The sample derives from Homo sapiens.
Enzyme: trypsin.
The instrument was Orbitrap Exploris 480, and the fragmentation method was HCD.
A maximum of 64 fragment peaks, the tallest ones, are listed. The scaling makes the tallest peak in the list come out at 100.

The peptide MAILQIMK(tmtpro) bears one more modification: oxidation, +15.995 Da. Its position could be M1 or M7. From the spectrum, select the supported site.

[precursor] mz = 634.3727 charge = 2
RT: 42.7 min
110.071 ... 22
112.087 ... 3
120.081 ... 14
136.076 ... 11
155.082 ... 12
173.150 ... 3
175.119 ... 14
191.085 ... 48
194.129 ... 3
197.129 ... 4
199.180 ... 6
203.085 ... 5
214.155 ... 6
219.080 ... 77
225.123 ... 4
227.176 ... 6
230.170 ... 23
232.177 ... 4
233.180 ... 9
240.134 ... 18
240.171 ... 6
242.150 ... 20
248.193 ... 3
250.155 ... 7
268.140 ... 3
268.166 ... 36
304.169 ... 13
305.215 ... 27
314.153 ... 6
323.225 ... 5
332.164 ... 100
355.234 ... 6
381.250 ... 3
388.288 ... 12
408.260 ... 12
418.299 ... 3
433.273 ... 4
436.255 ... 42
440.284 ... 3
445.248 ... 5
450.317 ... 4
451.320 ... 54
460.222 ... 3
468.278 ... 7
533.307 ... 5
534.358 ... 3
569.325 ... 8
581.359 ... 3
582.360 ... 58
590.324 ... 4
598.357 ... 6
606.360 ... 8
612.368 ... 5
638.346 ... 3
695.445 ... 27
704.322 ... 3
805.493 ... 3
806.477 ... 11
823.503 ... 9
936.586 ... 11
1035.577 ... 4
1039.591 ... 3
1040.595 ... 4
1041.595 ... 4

A modification at M1 accounts for b2 at 219.080, b3 at 332.164 and y2 at 582.360, whereas one at M7 does not. M1 is the site: M(ox)AILQIMK(tmtpro).

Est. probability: 99%
Peak assignments:
332.16  b3
219.08  b2
582.36  y2
451.32  y1
191.09  a2
268.17  b3-CH4SO
305.22  intact tag
695.45  y3
242.15  internal LQ
304.17  a3
155.08  b2-CH4SO
936.59  y5
806.48  y4-NH3
823.50  y4
355.23  internal ILQ
214.16  internal LQ-CO
314.15  b3-H2O
227.18  internal IL
199.18  internal IL-CO
445.25  b4
805.49  y4-H2O
381.25  b4-CH4SO